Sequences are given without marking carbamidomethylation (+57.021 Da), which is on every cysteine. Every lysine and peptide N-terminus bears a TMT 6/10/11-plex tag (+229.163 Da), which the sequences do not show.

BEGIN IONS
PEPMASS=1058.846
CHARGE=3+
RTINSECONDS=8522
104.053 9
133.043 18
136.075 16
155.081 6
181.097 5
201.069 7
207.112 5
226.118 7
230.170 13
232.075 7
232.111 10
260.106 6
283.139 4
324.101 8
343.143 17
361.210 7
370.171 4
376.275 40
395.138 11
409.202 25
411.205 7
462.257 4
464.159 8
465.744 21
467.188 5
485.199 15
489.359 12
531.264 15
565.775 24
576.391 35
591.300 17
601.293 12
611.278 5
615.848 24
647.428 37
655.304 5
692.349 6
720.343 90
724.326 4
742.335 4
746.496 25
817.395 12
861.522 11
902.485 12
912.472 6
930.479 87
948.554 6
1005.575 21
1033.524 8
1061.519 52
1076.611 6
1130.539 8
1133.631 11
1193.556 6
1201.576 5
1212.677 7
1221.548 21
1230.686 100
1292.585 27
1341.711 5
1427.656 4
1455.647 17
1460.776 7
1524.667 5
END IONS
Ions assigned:
376.275,y1
489.359,y2
576.391,y3
647.428,y4
746.496,y5
861.522,y6
948.554,y7
1005.575,y8
1076.611,y9
1133.631,y10
1230.686,y11
615.848,y11++
1460.776,y13
361.210,b1
462.257,b2
591.300,b3
720.343,b4
817.395,b5
930.479,b6
1061.519,b7
1221.548,b8
1292.585,b9
1455.647,b10
1212.677,y11-H2O
1341.711,y12-H2O
912.472,b6-H2O
692.349,a4
902.485,a6
1033.524,a7
1193.556,a8
1427.656,a10
155.081,PG internal
226.118,PGA internal
232.075,CA internal
232.111,CV-CO internal
260.106,CV internal
283.139,PGAG internal
324.101,YC internal
370.171,PGAGS internal
395.138,CAY internal
485.199,PGAGSD internal
104.053,M immonium
133.043,C(cam) immonium
136.075,Y immonium
230.170,tag ion
Candidate: MTEEPLMCAYCVTEPGAGSDVASIK, near certain
Molecular formula: C129[13C]8H222N30[15N]2O45S4 | Monoisotopic mass: 3173.5159 Da | Intensity explained: 82% | Bonds covered: 22 of 24 | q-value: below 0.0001 | Protein match: Medium-chain specific acyl-CoA dehydrogenase, mitochondrial (ALDH1A3, A0ABI7Y1A1) | Protein positions: 209-233

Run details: Sample origin: Felis catus. The sample: material: kidney cortex. The enzyme used for digestion was trypsin. Mass spectrometer used: Orbitrap Fusion Lumos.